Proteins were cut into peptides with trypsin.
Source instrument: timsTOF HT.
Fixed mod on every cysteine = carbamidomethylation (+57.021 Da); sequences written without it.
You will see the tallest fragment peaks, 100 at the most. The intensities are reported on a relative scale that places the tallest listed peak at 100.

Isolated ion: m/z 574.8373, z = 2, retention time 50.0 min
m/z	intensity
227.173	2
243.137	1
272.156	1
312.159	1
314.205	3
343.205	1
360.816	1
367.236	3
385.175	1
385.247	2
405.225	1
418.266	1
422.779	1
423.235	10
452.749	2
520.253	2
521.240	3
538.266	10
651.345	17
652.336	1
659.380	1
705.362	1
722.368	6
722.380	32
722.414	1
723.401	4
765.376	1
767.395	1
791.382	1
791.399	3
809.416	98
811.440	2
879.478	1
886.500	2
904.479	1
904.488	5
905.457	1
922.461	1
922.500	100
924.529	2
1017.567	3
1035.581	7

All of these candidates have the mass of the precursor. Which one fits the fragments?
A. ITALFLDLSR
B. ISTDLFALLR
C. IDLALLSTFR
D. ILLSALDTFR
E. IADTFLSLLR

Answer: D, ILLSALDTFR.

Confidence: firm
Fragment assignments: {"423.235": "y3", "538.266": "y4", "651.345": "y5", "722.380": "y6", "809.416": "y7", "922.500": "y8", "1035.581": "y9", "227.173": "b2", "405.225": "y3-H2O", "520.253": "y4-H2O", "521.240": "y4-NH3", "705.362": "y6-NH3", "791.399": "y7-H2O", "904.488": "y8-H2O", "452.749": "y8-H2O(2+)", "1017.567": "y9-H2O", "314.205": "internal LLS", "385.247": "internal LLSA"}